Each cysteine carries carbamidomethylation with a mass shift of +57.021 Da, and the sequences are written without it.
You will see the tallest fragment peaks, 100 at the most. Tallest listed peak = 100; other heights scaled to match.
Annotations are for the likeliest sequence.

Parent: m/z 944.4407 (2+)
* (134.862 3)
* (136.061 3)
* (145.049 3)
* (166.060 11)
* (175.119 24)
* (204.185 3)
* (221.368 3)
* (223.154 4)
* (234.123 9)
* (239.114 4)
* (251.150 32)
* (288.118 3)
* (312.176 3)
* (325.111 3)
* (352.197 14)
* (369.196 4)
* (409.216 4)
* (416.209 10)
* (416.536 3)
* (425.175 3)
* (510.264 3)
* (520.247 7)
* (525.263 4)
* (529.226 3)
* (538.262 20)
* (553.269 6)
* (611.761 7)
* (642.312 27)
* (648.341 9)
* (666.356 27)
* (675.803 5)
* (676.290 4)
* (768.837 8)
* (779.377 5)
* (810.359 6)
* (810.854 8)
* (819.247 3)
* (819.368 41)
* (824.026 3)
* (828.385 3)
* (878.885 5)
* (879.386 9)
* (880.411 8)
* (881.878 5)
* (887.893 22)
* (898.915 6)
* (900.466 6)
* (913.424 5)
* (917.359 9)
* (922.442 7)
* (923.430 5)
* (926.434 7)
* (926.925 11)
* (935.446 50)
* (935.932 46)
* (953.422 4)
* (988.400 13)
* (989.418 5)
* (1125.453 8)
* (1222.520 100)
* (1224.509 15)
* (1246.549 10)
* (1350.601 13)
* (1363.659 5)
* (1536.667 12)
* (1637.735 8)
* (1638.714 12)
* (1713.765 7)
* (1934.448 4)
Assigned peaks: y1 +R 175.119, y2 +H 312.176, y3 +G 369.196, y4 +C 529.226, y5 +I 642.312, y7 +CD 917.359, y8 +A 988.400, y9 +H 1125.453, y10 +P 1222.520, y10²⁺ 611.761, y11 +K 1350.601, y11²⁺ 675.803, y13 +GE 1536.667, y13²⁺ 768.837, y14 +T 1637.735, y14²⁺ 819.368, y15²⁺ +H 887.893, b2 +IH 251.150, b3 +T 352.197, b4 +G 409.216, b5 +E 538.262, b6 +K 666.356, b8 +PH 900.466, b11 +ACD 1246.549, b15 1713.765, y14-H2O²⁺ 810.359, y14-NH3²⁺ 810.854, y15-H2O²⁺ 878.885, y15-NH3²⁺ 879.386, b5-H2O 520.247, b6-H2O 648.341, a2 223.154, a5 510.264, prec-H2O²⁺ 935.446, prec-NH3²⁺ 935.932, internal HT 239.114, internal TGE 288.118, internal TGEK 416.209, internal HTGE 425.175, y8 M+1 989.418, y14 M+1 1638.714
Proposed sequence: IHTGEKPHACDICGHR
Confidence in the match: very strong, 99%
Calculated mass: 1886.8628 Da; Error: +2.1 ppm; Matched intensity: 80%; Protein's organism: Mus musculus; Order not fixed by the main ion series: C10-D11

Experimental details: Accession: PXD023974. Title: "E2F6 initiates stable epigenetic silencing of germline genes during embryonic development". Derived from Mus musculus. Sample conditions: strain: E14TG2a embryonic stem cells; material: nuclear extract; genotype: 3xHA-E2F6 expressing; treatment: anti-HA immunoprecipitation. Acquisition was done on Q Exactive Plus.